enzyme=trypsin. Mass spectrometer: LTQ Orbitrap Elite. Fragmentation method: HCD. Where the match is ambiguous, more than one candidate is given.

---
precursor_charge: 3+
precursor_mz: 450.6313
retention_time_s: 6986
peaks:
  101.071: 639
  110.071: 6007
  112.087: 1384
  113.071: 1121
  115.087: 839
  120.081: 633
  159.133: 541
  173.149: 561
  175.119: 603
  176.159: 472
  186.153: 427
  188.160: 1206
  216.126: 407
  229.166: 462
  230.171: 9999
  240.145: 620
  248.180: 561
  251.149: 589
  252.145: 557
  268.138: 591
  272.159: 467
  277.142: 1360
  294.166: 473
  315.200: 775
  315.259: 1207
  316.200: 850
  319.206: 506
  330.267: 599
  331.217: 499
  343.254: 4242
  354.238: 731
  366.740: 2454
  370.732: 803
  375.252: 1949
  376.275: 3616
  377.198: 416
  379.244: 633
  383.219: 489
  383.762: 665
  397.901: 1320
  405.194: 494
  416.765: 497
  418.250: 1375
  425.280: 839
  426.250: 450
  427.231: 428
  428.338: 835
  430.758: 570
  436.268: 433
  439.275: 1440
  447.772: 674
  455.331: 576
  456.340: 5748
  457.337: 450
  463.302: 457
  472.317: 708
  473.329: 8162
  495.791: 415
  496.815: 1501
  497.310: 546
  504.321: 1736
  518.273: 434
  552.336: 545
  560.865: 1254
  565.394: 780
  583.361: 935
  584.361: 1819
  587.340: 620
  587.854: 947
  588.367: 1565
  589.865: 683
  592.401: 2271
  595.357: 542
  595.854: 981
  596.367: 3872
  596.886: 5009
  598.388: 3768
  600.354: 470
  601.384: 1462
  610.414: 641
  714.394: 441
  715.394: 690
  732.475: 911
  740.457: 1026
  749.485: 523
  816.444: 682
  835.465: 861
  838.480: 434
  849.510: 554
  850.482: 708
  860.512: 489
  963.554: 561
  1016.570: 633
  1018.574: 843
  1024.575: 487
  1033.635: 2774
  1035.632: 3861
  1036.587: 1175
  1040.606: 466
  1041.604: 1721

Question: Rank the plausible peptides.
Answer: [TMT6plex]-LLHRQPK[TMT6plex]
Estimated confidence: 0.99

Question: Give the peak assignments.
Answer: {"immonium Q": 101.071, "immonium H": 110.071, "immonium R-NH3": 112.087, "intact tag": 230.171, "a1": 315.259, "b1": 343.254, "b4-NH3^2": 366.740, "y4-NH3^2": 370.732, "b4^2": 375.252, "y1": 376.275, "y4^2": 379.244, "a2": 428.338, "b5^2": 439.275, "y5^2": 447.772, "b2": 456.340, "y2": 473.329, "y6^2": 504.321, "a3": 565.394, "y3-NH3": 584.361, "y3": 601.384, "b4-NH3": 732.475, "y4-NH3": 740.457, "b4": 749.485}

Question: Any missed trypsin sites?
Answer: n = 1; after R4.